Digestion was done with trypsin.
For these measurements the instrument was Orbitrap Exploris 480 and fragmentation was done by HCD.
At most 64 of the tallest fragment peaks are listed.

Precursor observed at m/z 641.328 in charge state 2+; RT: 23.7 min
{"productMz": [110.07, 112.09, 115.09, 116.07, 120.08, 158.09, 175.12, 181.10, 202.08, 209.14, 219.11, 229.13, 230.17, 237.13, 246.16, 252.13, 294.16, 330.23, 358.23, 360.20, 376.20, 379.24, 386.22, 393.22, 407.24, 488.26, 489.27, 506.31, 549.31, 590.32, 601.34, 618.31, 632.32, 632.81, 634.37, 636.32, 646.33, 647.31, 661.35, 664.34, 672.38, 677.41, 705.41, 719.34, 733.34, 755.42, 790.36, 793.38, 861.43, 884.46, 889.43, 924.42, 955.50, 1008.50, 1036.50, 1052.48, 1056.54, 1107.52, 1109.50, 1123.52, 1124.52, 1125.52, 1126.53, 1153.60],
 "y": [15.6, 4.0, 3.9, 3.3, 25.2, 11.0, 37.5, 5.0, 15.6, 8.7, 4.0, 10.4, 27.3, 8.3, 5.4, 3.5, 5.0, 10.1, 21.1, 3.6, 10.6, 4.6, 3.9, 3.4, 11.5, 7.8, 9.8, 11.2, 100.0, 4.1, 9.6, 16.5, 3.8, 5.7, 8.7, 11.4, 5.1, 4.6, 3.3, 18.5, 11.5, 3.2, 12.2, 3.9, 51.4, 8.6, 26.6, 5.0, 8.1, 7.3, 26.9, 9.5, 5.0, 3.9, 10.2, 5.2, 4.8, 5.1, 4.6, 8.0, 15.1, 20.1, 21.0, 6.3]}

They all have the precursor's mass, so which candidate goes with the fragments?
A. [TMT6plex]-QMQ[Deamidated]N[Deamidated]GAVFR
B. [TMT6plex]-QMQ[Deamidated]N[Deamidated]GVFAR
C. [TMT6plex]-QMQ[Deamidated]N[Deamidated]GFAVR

Answer: B

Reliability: confident, 99%
Explained peaks: 549.31: y5, 733.34: b4, 175.12: y1, 230.17: intact tag, 889.43: b6, 790.36: b5, 120.08: imm(F), 358.23: b1, 664.34: y6, 618.31: b3, 158.09: y1-NH3, 376.20: y3-NH3, 229.13: y2-NH3, 1036.50: b7, 330.23: a1, 489.27: b2, 924.42: y8, 861.43: a6, 632.81: prec-NH3 2+, 246.16: y2, 1107.52: b8, 793.38: y7, 647.31: y6-NH3, 590.32: a3, 219.11: internal FA, 112.09: imm(R-NH3), 1008.50: a7, 632.32: prec-H2O 2+, 393.22: y3